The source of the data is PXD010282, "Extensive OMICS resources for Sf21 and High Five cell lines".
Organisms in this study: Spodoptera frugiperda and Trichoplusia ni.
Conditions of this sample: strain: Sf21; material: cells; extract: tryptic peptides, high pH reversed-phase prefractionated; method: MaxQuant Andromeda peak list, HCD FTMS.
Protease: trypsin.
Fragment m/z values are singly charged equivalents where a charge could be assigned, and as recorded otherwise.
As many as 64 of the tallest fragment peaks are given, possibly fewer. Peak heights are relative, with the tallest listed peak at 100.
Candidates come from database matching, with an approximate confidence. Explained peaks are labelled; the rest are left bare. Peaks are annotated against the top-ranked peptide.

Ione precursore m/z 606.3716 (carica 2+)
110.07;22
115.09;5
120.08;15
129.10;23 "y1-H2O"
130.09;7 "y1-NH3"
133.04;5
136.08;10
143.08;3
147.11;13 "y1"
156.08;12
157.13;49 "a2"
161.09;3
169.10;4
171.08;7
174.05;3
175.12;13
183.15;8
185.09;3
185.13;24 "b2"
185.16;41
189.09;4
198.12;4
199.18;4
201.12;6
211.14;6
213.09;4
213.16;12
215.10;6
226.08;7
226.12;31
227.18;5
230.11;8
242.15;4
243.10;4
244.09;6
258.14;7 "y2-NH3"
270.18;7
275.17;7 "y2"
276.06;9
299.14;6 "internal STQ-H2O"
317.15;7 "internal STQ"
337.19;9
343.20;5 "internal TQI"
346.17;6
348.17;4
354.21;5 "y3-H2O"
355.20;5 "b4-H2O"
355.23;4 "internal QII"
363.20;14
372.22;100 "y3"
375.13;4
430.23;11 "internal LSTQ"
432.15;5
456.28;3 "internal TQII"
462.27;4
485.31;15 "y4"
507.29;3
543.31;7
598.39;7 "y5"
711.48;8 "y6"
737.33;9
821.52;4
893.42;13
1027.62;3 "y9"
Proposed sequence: ALSTQIIIPQK - 0.99
Mods: none | Chemical formula: C55H98N14O16 | Calculated monoisotopic mass: 1210.7285 Da | Error: +0.1 ppm | Intensity explained: 46% | Measured neutral mass: 1210.729 Da | Termini: one end was not made by the enzyme | Order not fixed by the main ion series: A1-L2, S3-Q5